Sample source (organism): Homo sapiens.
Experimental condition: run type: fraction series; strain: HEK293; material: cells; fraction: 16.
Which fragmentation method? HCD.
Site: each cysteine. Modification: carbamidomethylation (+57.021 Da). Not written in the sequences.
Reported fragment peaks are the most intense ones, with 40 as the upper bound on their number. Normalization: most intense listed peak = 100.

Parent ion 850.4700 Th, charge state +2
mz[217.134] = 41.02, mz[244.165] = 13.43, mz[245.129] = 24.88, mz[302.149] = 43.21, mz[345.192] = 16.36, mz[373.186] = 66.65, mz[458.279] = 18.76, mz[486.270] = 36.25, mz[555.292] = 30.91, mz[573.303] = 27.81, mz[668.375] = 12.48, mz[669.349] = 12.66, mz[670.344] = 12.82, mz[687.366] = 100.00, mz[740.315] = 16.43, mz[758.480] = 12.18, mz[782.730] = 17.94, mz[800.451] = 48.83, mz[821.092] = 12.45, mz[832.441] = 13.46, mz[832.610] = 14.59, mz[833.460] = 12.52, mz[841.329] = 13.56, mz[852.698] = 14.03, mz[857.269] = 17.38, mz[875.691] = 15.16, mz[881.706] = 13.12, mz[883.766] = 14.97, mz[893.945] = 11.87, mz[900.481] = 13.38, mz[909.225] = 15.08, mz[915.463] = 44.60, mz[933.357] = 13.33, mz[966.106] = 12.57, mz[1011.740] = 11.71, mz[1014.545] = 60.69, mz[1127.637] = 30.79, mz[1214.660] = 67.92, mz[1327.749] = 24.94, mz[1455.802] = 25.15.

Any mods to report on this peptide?
Yes, deamidation on N9.

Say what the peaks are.
217.13 is a2; 245.13 is b2; 302.15 is b3; 345.19 is a4; 373.19 is b4; 458.28 is a5; 486.27 is b5; 555.29 is b6-H2O; 573.30 is b6; 668.38 is b7-H2O; 669.35 is y6-H2O; 670.34 is y6-NH3; 687.37 is y6; 800.45 is y7; 900.48 is b9; 1014.55 is y9; 1127.64 is y10; 1214.66 is y11; 1327.75 is y12; 1455.80 is y14

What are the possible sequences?
#1 PFGALSIVN[+0.9840]LPSNLEK (0.99)

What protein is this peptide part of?
ATP-binding cassette sub-family E member 1 (ABCE1, P61221), residues 66 to 81.

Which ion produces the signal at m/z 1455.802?
m/z 1455.802 is labelled y14, which refers to the last 14 residues (GALSIVNLPSNLEK), charge 1+.

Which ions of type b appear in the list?
b2, b3, b4, b5, b6 and b9.